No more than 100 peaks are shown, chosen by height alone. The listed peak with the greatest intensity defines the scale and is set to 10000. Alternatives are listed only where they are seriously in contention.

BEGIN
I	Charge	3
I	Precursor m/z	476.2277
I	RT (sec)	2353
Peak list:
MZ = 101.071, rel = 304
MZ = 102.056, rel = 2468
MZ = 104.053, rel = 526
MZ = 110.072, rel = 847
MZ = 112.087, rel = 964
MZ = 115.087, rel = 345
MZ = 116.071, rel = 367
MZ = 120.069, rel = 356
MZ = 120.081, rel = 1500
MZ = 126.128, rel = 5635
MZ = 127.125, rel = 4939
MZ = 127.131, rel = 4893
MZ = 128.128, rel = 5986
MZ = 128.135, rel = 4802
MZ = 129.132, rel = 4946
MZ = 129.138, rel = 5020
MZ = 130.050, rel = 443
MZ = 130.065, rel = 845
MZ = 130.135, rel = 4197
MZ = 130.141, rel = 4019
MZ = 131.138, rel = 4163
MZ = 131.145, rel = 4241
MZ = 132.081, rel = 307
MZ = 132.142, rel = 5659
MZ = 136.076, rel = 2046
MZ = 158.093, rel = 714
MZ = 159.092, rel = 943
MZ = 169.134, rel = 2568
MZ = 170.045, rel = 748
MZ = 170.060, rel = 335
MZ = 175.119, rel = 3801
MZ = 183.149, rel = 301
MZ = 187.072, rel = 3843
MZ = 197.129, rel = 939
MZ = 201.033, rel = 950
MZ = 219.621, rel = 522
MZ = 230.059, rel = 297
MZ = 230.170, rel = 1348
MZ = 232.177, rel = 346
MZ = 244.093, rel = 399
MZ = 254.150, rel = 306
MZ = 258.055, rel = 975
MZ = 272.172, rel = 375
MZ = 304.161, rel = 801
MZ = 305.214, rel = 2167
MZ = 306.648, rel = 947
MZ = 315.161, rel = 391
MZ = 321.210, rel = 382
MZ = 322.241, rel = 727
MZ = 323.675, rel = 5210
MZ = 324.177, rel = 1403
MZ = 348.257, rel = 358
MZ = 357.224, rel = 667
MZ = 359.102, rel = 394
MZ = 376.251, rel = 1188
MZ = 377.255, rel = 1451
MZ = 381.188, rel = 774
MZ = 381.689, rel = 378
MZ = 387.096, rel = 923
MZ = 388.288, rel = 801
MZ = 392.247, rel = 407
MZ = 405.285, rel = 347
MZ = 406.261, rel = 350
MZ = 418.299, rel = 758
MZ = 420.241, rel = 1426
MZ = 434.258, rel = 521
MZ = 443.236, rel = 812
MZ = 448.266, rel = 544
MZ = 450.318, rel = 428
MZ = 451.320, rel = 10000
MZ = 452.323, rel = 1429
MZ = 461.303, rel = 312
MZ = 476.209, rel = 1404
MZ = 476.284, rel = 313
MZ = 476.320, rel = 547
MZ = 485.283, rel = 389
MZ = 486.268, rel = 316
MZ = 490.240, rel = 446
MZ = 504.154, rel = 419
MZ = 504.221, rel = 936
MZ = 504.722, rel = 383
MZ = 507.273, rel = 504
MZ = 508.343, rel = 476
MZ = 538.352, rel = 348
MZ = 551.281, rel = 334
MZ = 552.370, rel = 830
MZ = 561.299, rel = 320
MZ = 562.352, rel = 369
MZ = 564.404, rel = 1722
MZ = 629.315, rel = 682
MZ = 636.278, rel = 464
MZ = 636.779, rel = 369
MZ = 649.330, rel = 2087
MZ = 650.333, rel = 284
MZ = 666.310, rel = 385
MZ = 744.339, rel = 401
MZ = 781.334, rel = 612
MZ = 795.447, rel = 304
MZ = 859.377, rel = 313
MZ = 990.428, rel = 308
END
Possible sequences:
* (+304.21)-DMDDWRER (confident, 99%)
Mass error: -1.3 ppm
Bond coverage: 6 of 7
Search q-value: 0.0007
Stretches of unproven order: W5-R6
Interpreted peaks: 128.13: reporter, 132.14: reporter, 126.13: reporter, 323.68: y4++, 129.14: reporter, 129.13: reporter, 127.13: reporter, 127.13: reporter, 128.14: reporter, 131.15: reporter, 130.14: reporter, 131.14: reporter, 130.14: reporter, 175.12: y1, 102.06: immonium E, 305.21: intact tag, 420.24: b1, 324.18: y4++ isotope, 112.09: immonium R-NH3, 159.09: immonium W, 504.22: y7++, 443.24: y3-NH3, 304.16: y2, 381.19: y5++, 158.09: y1-NH3, 629.32: y4-NH3, 781.33: b4, 104.05: immonium M, 392.25: a1, 744.34: y5-NH3, 315.16: y4-NH3++, 666.31: b3, 504.72: y7++ isotope, 381.69: y5++ isotope, 551.28: b2, 859.38: y6-NH3

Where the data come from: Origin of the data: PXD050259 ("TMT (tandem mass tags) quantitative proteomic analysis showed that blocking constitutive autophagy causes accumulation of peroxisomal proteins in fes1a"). Derived from Arabidopsis thaliana. Sample details: material: seedlings; medium: MS solid medium. The digest was prepared with trypsin. Mass spectrometer: Q Exactive HF. Fragmentation method: HCD.